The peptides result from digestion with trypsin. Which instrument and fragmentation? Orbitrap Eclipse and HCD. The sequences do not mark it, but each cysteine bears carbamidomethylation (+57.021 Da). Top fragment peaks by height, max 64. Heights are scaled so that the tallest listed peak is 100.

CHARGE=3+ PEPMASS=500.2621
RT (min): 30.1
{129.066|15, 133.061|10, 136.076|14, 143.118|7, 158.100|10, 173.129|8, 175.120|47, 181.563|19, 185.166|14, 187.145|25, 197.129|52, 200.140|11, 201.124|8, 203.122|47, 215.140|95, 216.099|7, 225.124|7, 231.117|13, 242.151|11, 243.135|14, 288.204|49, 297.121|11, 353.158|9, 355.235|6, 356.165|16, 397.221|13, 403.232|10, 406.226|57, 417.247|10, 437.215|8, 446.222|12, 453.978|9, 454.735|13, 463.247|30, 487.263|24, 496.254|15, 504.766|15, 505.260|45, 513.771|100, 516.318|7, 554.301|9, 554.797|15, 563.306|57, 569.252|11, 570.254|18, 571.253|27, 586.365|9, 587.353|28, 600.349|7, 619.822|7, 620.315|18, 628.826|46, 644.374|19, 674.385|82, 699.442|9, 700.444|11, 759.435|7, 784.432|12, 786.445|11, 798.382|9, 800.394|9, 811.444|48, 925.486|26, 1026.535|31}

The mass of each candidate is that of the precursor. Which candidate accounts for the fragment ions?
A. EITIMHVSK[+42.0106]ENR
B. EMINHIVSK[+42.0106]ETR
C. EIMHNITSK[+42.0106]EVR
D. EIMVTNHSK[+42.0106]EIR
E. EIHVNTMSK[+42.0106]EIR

Answer: D

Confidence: confident, 99%
Explained peaks: 143.118 Imm-K(ac), 173.129 int VT-CO, 175.120 y1, 201.124 int VT, 203.122 int MV-CO, 215.140 a2, 216.099 int TN, 225.124 b2-H2O, 231.117 int MV, 243.135 b2, 288.204 y2, 353.158 int TNH, 356.165 b3-H2O, 397.221 y6-H2O++, 406.226 y6++, 417.247 y3, 454.735 y7-NH3++, 463.247 y7++, 504.766 y8-H2O++, 505.260 y8-NH3++, 513.771 y8++, 554.301 y9-H2O++, 554.797 y9-NH3++, 563.306 y9++, 587.353 y4, 619.822 y10-H2O++, 620.315 y10-NH3++, 628.826 y10++, 674.385 y5, 811.444 y6, 925.486 y7, 1026.535 y8